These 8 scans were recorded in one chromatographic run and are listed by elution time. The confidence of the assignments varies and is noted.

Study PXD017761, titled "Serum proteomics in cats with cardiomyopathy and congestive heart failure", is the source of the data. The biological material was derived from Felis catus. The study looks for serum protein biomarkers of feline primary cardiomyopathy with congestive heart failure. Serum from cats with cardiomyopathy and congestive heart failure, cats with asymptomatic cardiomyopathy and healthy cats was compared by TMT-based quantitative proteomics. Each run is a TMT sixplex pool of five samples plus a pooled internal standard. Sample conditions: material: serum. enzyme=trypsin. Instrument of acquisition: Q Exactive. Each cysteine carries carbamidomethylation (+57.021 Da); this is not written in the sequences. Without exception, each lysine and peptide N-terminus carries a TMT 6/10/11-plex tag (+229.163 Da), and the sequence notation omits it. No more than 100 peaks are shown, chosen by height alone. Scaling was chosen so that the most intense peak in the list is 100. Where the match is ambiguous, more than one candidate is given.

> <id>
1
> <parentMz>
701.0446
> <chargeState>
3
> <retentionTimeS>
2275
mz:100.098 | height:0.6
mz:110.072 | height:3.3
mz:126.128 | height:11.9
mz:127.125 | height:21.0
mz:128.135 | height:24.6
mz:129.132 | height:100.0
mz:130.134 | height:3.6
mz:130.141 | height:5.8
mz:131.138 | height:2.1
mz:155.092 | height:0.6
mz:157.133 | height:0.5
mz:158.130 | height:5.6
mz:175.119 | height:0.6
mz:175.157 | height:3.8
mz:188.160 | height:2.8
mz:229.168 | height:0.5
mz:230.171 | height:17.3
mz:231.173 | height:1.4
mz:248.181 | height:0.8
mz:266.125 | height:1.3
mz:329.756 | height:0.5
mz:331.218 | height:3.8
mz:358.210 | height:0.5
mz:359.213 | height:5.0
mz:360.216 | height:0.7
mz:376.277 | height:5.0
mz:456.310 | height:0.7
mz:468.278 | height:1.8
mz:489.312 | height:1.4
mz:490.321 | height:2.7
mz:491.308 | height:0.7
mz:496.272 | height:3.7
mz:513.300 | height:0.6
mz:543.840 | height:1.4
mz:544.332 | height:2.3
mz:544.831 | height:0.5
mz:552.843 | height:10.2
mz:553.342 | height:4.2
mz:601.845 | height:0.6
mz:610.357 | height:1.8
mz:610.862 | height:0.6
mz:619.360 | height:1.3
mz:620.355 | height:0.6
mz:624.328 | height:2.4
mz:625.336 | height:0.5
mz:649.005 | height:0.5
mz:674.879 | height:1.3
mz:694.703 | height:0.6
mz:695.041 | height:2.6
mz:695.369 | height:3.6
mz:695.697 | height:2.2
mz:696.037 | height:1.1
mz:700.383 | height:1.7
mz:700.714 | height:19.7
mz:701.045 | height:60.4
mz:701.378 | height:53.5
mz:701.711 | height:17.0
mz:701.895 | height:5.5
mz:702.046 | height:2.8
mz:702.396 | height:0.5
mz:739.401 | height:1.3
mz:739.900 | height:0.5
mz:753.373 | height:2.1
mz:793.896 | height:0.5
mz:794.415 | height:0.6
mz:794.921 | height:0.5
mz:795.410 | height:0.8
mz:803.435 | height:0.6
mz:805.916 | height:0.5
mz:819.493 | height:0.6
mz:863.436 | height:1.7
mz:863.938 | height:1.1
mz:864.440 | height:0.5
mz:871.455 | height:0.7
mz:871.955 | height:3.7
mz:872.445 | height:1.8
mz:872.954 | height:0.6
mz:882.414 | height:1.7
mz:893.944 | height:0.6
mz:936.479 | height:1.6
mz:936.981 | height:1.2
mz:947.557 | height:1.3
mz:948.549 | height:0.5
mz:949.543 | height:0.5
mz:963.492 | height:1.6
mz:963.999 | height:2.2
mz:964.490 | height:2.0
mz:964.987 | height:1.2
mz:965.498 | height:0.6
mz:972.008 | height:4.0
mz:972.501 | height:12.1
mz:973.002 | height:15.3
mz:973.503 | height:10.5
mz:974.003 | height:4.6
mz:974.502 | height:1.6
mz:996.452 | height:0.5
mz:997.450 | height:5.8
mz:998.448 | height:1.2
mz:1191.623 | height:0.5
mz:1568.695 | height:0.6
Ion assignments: y1+ 376.277, y2+ 490.321, y3+ 619.360, y5++ 552.843, y6++ 610.357, y7++ 674.879, y8++ 739.401, y9++ 803.435, y10++ 871.955, b1+ 359.213, b2+ 496.272, b3+ 624.328, b4+ 753.373, b5+ 882.414, b6+ 997.450, b10++ 863.436, y5-H2O++ 543.840, y5-NH3++ 544.332, y6-NH3++ 601.845, y9-H2O++ 794.415, a1+ 331.218, a2+ 468.278, precursor-H2O+++ 695.041, precursor-NH3+++ 695.369, precursor+++ 701.045, internal-HQ 266.125, H immonium 110.072, intact tag 230.171, reporter ion 126.128, reporter ion 127.125, reporter ion 128.135, reporter ion 129.132, reporter ion 130.134, reporter ion 130.141, reporter ion 131.138, intact tag isotope 231.173, b1+ isotope 360.216, y5-NH3++ isotope 544.831, y5++ isotope 553.342, y6++ isotope 610.862, b3+ isotope 625.336, precursor+++ isotope 701.378, precursor+++ 2nd isotope 701.711, precursor+++ 3rd isotope 702.046, y8++ isotope 739.900, y9-H2O++ isotope 794.921, b10++ isotope 863.938, b10++ 2nd isotope 864.440, b6+ isotope 998.448
What it could be: {"EHQEEN[Deamidated]QKENK": 0.95}
Calculated monoisotopic mass: 2100.1056 Da | Neutral mass: 2100.112 Da | Order not shown by the fragments: Q7-K8

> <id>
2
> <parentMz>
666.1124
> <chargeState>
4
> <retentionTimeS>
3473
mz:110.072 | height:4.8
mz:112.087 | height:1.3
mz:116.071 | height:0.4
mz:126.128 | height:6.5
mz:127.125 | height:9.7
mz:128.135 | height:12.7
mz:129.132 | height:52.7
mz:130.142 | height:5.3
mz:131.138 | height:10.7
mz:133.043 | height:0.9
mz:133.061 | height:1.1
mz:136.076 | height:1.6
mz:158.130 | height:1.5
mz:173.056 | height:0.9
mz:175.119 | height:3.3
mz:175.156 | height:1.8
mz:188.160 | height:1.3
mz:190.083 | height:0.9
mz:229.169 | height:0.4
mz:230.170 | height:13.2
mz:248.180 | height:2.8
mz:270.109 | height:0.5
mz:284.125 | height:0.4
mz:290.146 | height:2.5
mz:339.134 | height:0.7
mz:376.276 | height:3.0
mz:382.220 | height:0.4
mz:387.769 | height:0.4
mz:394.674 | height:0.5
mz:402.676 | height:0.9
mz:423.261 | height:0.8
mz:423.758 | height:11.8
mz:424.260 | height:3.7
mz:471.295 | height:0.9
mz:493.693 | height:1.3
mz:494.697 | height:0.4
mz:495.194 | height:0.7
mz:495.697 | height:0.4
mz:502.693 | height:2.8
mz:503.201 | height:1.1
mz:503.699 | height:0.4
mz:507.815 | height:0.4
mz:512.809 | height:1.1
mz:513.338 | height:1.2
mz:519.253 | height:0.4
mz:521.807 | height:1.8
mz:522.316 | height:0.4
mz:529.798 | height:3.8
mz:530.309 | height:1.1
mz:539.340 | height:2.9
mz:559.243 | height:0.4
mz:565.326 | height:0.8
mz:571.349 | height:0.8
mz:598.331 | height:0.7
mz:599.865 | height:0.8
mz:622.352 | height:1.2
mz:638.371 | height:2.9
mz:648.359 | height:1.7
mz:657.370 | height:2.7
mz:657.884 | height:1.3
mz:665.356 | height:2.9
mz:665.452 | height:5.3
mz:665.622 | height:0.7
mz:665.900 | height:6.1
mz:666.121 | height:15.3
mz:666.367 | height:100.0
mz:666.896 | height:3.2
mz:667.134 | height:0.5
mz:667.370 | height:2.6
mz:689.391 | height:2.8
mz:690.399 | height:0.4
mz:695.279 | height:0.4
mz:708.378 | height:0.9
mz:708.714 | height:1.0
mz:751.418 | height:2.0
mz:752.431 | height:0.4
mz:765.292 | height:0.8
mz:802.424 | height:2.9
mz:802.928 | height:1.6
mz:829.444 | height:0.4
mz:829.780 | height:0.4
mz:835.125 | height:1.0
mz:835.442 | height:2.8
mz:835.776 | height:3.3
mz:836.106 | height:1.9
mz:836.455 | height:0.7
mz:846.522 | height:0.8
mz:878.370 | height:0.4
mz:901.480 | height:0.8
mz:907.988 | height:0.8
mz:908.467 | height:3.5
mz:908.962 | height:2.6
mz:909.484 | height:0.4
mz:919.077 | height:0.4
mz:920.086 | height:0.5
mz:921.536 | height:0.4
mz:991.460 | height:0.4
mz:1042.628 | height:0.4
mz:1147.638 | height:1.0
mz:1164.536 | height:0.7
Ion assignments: y2+ 539.340, y4+ 751.418, y6+ 921.536, y8+ 1147.638, y11++ 802.424, y13++ 908.467, b4+ 846.522, b4++ 423.758, b6++ 529.798, b7++ 598.331, b15+++ 708.378, y2-NH3+ 522.316, internal-PEG 284.125, H immonium 110.072, R-NH3 immonium 112.087, Y immonium 136.076, intact tag 230.170, reporter ion 126.128, reporter ion 127.125, reporter ion 128.135, reporter ion 129.132, reporter ion 130.142, reporter ion 131.138, b4++ isotope 424.260, b15+++ isotope 708.714, y11++ isotope 802.928, y13++ isotope 908.962
What it could be: {"SGKDPN[Deamidated]HYRPEGLPDKY": 0.98}
Calculated monoisotopic mass: 2660.4167 Da | Organism: Felis catus | Neutral mass: 2660.420 Da | Order not shown by the fragments: S1-D4, P5-N6, Y8-R9, P10-E11, G12-L13, P14-D15, K16-Y17

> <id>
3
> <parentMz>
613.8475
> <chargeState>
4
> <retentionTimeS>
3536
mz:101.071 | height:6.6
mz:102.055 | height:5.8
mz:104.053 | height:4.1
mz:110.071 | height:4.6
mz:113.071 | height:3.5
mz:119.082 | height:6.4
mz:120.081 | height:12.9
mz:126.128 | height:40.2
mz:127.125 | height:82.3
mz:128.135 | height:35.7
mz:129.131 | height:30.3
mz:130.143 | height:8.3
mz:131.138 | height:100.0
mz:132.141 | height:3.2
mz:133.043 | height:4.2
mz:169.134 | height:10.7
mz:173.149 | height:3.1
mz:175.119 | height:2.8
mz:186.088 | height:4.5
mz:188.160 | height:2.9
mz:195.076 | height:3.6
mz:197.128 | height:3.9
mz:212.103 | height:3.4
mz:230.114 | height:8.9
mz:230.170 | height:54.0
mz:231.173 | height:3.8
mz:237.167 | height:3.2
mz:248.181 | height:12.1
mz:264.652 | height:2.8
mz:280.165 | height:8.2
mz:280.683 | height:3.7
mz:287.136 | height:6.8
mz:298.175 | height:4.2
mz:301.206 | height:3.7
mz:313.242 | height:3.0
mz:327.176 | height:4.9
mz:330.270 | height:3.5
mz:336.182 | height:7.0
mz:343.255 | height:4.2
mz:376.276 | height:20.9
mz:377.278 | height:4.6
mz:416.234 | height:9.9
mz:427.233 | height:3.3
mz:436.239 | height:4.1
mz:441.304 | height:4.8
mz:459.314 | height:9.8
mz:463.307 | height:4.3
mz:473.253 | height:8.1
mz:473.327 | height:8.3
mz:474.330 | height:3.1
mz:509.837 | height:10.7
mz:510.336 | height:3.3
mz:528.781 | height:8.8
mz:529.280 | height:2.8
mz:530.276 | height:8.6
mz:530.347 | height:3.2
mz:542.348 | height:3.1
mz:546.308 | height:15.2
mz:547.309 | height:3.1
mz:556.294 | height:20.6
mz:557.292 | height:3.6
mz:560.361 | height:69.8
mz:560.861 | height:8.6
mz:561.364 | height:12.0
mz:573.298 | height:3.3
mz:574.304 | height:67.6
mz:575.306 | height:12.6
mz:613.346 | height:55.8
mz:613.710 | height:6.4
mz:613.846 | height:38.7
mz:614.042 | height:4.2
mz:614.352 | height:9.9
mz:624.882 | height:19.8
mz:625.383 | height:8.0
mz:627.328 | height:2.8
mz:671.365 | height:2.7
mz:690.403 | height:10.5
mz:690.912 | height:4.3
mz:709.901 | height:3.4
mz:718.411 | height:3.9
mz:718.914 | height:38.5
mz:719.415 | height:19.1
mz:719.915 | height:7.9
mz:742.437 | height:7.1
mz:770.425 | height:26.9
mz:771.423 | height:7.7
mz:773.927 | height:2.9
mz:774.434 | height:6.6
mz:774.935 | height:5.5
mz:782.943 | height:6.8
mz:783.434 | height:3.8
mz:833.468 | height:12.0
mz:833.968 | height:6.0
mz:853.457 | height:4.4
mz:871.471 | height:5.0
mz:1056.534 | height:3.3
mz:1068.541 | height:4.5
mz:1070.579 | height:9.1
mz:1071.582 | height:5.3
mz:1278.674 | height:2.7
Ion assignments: y1+ 376.276, y2+ 463.307, y3+ 560.361, y3++ 280.683, y4++ 459.314, y5++ 509.837, y7++ 624.882, b1+ 301.206, b2+ 416.234, b3+ 473.253, b4+ 574.304, b6+ 770.425, b7+ 871.471, y3-H2O+ 542.348, b4-H2O+ 556.294, b7-H2O+ 853.457, a4+ 546.308, internal-PV-CO 169.134, internal-QG 186.088, internal-PV 197.128, internal-TQ-H2O 212.103, internal-TQ 230.114, internal-TPV-H2O 280.165, internal-TQG 287.136, internal-TPV 298.175, Q immonium 101.071, E immonium 102.055, M immonium 104.053, intact tag 230.170, reporter ion 126.128, reporter ion 127.125, reporter ion 128.135, reporter ion 129.131, reporter ion 130.143, reporter ion 131.138, reporter ion isotope 132.141, intact tag isotope 231.173, y1+ isotope 377.278, y5++ isotope 510.336, a4+ isotope 547.309, y3+ isotope 561.364, b4+ isotope 575.306, y7++ isotope 625.383, b6+ isotope 771.423
What it could be: {"ADGTPVTQGM[Oxidation]ETTKPSK selected as M+1": 0.90}
Calculated monoisotopic mass: 2450.3295 Da | Organism: Felis catus | Neutral mass: 2451.361 Da (M+1 peak) | Order not shown by the fragments: P5-V6, Q8-M10, E11-T12

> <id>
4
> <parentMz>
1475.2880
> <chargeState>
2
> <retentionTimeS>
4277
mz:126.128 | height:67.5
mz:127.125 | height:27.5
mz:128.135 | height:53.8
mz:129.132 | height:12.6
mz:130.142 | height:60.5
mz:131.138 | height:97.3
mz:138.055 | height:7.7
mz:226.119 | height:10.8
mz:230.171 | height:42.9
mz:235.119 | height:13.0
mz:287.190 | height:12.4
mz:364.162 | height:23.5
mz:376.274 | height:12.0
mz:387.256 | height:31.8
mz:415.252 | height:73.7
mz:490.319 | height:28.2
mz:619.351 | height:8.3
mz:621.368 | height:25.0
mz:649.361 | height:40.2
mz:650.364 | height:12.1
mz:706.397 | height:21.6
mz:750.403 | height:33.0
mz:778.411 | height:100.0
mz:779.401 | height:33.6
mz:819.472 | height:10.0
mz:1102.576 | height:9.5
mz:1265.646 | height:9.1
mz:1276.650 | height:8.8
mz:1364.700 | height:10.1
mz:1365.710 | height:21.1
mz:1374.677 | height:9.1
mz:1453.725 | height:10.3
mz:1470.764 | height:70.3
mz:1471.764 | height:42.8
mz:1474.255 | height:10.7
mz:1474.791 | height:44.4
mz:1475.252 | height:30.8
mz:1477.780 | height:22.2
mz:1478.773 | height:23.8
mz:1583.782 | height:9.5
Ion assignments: y1+ 376.274, y2+ 490.319, y3+ 619.351, y4+ 706.397, y5+ 819.472, y9+ 1276.650, y11+ 1470.764, b1+ 287.190, b2+ 415.252, b4+ 649.361, b5+ 778.411, b8+ 1102.576, b9+ 1265.646, b10+ 1364.700, b11+ 1477.780, y11-NH3+ 1453.725, b12-NH3++ 779.401, a2+ 387.256, a4+ 621.368, a5+ 750.403, internal-QP 226.119, internal-PH 235.119, internal-PHE 364.162, intact tag 230.171, reporter ion 126.128, reporter ion 127.125, reporter ion 128.135, reporter ion 129.132, reporter ion 130.142, reporter ion 131.138, b4+ isotope 650.364, b10+ isotope 1365.710, y11+ isotope 1471.764, b11+ isotope 1478.773
What it could be: {"GQPHEPQVYVLPPAQEELSENK selected as M+2": 0.99}
Calculated monoisotopic mass: 2946.5493 Da | Neutral mass: 2948.561 Da (M+2 peak) | Order not shown by the fragments: P3-H4, P6-V8, A14-E17

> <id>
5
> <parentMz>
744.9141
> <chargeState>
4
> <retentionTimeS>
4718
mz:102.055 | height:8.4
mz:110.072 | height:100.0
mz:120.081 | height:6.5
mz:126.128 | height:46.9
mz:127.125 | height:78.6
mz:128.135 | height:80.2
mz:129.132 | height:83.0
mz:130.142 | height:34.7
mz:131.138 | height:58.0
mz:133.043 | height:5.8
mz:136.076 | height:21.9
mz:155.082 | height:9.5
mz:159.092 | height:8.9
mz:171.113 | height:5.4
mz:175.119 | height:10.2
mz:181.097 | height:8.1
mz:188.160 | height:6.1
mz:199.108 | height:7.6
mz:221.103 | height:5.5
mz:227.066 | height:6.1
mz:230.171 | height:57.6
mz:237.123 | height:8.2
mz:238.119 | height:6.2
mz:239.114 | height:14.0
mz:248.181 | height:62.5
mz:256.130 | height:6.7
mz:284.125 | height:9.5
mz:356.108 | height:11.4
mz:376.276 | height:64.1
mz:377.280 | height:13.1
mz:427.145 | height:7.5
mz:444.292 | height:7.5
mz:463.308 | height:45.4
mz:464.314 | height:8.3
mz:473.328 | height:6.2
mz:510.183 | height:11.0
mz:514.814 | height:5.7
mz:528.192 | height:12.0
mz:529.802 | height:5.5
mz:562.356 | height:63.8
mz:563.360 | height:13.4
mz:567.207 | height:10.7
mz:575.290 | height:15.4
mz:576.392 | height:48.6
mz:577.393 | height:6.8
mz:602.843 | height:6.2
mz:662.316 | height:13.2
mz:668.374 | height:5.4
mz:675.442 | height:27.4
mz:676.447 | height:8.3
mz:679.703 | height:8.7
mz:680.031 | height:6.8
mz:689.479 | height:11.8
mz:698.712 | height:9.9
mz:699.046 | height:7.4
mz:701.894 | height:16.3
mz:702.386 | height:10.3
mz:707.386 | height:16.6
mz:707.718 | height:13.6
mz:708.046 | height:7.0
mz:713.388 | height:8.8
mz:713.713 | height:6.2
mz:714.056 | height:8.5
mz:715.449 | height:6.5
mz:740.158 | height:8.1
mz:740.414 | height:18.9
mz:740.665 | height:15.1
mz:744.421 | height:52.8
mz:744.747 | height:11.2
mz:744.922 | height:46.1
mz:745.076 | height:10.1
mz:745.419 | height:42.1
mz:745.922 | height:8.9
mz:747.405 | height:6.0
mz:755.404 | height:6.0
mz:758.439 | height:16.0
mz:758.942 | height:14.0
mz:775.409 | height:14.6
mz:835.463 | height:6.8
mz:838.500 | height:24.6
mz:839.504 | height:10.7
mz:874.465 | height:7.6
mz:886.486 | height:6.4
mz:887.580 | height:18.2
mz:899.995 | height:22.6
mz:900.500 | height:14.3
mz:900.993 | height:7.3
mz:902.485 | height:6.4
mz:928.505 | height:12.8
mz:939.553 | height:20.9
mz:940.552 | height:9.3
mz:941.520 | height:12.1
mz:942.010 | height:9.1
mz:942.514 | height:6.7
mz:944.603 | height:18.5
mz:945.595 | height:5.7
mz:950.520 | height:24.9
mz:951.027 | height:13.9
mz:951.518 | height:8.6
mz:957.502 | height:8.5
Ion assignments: y1+ 376.276, y2+ 562.356, b8++ 668.374, b10++ 755.404, Y immonium 136.076, W immonium 159.092, intact tag 230.171, reporter ion 126.128, reporter ion 127.125, reporter ion 128.135, reporter ion 129.132, reporter ion 130.142, reporter ion 131.138, y1+ isotope 377.280, y2+ isotope 563.360
What it could be: {"QSNNKYAASSYLSLSPNQWK selected as M+3": 0.20, "QSNNKYAASSYLSLSPNQ[Deamidated]WK selected as M+2": 0.15, "QSNNKYAASSYLSLSPN[Deamidated]QWK selected as M+2": 0.15, "other": 0.50}
Deamidation and a 13C precursor both add about 1 Da.
Neutral mass: 2975.627 Da (M+3 peak)

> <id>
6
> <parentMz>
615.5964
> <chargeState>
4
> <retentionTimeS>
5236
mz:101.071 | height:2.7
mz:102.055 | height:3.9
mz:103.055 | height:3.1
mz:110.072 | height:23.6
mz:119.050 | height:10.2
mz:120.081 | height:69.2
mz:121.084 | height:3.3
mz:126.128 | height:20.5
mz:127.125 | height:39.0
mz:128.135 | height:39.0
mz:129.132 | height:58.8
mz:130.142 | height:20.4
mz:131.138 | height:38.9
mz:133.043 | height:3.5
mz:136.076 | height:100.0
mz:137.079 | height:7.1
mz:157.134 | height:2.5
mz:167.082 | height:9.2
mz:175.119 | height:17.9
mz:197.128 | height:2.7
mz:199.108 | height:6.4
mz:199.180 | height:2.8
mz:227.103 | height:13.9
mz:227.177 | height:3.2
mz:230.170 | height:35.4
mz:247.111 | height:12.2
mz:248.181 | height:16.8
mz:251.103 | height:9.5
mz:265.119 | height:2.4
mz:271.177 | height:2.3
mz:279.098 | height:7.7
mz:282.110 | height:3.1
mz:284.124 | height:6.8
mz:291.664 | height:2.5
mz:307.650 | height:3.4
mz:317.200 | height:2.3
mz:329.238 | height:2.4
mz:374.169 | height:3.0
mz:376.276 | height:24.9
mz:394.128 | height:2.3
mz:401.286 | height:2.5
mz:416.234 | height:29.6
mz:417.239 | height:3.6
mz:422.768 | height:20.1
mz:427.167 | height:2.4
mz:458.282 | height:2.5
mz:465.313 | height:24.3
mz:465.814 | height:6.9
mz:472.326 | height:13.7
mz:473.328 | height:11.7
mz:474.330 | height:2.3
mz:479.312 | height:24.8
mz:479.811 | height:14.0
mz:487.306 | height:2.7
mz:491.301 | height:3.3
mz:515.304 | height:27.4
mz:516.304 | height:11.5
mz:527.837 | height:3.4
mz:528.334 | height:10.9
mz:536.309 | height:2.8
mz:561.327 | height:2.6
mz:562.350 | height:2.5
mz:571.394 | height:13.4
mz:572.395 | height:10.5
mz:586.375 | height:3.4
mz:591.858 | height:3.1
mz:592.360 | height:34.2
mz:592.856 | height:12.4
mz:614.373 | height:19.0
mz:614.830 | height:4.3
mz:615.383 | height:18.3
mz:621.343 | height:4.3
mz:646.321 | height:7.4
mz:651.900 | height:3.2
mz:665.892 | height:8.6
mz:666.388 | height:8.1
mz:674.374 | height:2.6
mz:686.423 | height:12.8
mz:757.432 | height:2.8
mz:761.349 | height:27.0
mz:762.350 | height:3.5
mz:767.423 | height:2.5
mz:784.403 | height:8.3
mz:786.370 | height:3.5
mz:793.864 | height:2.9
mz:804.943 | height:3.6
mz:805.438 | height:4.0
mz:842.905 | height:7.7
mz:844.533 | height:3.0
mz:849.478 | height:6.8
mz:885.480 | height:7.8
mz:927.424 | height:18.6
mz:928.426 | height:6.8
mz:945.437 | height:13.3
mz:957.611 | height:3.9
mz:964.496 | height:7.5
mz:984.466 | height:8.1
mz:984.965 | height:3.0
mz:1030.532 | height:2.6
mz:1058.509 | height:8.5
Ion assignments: y1+ 175.119, y3+ 401.286, y4+ 472.326, y5+ 571.394, y6+ 686.423, y7+ 849.478, y8+ 964.496, b4+ 844.533, b4++ 422.768, b5+ 957.611, b5++ 479.312, b6++ 527.837, b7++ 592.360, b8++ 665.892, b10++ 804.943, y2-NH3+ 271.177, y7-H2O++ 416.234, internal-PE-CO 199.108, internal-LI-CO 199.180, internal-PE 227.103, internal-LI 227.177, internal-YD-CO 251.103, internal-YD 279.098, internal-PEF 374.169, internal-DYD 394.128, E immonium 102.055, F immonium 120.081, Y immonium 136.076, intact tag 230.170, reporter ion 126.128, reporter ion 127.125, reporter ion 128.135, reporter ion 129.132, reporter ion 130.142, reporter ion 131.138, F immonium isotope 121.084, Y immonium isotope 137.079, b5++ isotope 479.811, b6++ isotope 528.334, y5+ isotope 572.395, b7++ isotope 592.856, b8++ isotope 666.388, b10++ isotope 805.438
What it could be: {"KAEGIPEFYDYDVALIR selected as M+2": 0.99}
Calculated monoisotopic mass: 2456.3357 Da | Organism: Felis catus | Neutral mass: 2458.356 Da (M+2 peak) | Order not shown by the fragments: K1-G4

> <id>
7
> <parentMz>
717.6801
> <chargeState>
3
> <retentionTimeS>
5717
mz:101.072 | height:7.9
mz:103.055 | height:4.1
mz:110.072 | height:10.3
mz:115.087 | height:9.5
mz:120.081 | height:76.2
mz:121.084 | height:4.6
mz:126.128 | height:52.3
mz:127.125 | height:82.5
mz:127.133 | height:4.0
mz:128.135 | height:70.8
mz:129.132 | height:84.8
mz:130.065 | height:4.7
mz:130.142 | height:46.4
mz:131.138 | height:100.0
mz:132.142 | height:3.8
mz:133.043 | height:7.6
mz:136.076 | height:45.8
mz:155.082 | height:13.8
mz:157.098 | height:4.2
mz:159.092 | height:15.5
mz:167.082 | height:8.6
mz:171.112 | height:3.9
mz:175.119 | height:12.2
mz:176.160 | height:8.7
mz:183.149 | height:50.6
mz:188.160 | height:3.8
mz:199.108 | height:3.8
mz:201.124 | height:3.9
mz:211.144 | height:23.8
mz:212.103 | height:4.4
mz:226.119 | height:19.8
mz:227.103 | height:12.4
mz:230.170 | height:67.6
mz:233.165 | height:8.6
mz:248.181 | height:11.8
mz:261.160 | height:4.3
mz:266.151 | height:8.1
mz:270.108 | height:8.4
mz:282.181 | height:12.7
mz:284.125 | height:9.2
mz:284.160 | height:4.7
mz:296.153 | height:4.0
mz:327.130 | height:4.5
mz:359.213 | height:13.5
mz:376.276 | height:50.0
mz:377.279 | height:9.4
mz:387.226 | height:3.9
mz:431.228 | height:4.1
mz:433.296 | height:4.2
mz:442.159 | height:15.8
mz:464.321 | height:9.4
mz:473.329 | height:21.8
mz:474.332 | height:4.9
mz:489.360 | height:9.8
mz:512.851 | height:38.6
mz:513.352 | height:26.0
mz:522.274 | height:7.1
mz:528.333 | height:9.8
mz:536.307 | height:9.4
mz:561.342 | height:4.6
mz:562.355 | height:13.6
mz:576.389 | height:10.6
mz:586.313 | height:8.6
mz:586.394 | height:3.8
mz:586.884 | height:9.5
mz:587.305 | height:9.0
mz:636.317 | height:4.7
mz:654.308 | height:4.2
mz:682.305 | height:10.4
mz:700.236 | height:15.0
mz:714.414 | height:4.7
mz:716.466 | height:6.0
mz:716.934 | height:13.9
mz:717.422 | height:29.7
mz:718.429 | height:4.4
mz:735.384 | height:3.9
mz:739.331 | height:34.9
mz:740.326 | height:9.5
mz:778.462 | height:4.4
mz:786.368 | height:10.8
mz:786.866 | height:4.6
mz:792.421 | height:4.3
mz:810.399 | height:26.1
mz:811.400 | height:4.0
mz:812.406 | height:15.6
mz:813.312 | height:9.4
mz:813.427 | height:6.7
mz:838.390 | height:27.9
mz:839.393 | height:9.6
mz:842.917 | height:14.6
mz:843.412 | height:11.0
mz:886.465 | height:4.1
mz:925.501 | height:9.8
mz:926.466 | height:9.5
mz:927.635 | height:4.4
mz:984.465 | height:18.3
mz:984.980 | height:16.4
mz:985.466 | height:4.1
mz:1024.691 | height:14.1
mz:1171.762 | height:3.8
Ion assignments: y4+ 387.226, b1+ 359.213, b2+ 522.274, b3+ 682.305, b4+ 739.331, b5+ 838.390, a3+ 654.308, a5+ 810.399, C(cam) immonium 133.043, Y immonium 136.076, intact tag 230.170, reporter ion 126.128, reporter ion 127.125, reporter ion 127.133, reporter ion 128.135, reporter ion 129.132, reporter ion 130.142, reporter ion 131.138, reporter ion isotope 132.142, a5+ isotope 811.400, b5+ isotope 839.393
What it could be: {"EYCGVPGN[Deamidated]GDEELLPIAS selected as M+1": 0.50, "other": 0.50}
Neutral mass: 2150.018 Da (M+1 peak)

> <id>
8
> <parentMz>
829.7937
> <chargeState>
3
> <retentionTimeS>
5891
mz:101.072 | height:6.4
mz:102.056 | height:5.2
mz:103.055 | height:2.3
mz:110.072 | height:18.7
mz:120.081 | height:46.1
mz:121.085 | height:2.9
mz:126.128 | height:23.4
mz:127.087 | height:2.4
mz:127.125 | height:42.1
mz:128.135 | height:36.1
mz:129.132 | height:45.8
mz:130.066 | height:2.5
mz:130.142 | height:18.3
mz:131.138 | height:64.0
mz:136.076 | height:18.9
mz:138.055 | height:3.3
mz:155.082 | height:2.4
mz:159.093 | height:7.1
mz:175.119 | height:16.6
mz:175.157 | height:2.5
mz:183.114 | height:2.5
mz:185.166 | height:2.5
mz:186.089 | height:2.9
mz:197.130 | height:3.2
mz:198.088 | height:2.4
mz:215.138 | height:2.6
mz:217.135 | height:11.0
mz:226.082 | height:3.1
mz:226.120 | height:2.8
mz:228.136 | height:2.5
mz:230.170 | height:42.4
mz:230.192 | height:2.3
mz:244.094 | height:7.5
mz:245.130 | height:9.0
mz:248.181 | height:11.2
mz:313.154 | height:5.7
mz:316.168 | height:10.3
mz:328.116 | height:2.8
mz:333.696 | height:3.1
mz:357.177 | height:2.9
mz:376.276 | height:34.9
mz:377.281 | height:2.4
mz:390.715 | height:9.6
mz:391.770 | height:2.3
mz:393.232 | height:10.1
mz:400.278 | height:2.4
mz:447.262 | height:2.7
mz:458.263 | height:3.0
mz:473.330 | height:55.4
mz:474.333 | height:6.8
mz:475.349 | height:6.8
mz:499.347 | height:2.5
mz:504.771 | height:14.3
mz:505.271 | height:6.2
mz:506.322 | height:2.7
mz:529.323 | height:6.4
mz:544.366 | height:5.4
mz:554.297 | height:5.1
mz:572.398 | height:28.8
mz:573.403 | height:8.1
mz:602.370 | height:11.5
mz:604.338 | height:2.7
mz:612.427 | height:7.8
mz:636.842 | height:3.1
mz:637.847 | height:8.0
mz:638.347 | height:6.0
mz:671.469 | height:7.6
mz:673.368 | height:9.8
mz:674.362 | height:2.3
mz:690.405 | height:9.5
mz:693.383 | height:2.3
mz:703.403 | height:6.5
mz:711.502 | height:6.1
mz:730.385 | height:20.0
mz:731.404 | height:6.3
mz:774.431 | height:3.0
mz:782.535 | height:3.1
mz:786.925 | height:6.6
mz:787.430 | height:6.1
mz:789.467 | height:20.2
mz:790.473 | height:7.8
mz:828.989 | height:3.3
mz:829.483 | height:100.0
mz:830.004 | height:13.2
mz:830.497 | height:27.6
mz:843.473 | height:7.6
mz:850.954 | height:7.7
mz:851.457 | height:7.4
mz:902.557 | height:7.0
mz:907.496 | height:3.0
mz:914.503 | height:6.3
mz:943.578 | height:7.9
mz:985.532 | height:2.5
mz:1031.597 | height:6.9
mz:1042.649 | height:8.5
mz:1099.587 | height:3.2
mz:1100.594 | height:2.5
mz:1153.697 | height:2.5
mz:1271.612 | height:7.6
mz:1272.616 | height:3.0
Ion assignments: y1+ 175.119, y7+ 673.368, y8+ 730.385, y9+ 843.473, y10+ 914.503, y11+ 985.532, y12+ 1099.587, b1+ 393.232, b4+ 690.405, b5+ 789.467, b6+ 902.557, b7+ 1031.597, y8-NH3++ 357.177, internal-PSGA 313.154, E immonium 102.056, Y immonium 136.076, intact tag 230.170, reporter ion 126.128, reporter ion 127.125, reporter ion 128.135, reporter ion 129.132, reporter ion 130.142, reporter ion 131.138, b5+ isotope 790.473, y12+ isotope 1100.594
What it could be: {"YSPLVLENELNAALGPSGASVR selected as M+1": 0.99}
Calculated monoisotopic mass: 2485.3379 Da | Organism: Felis catus | Neutral mass: 2486.359 Da (M+1 peak) | Order not shown by the fragments: S2-L4, N8-L10, P16-V21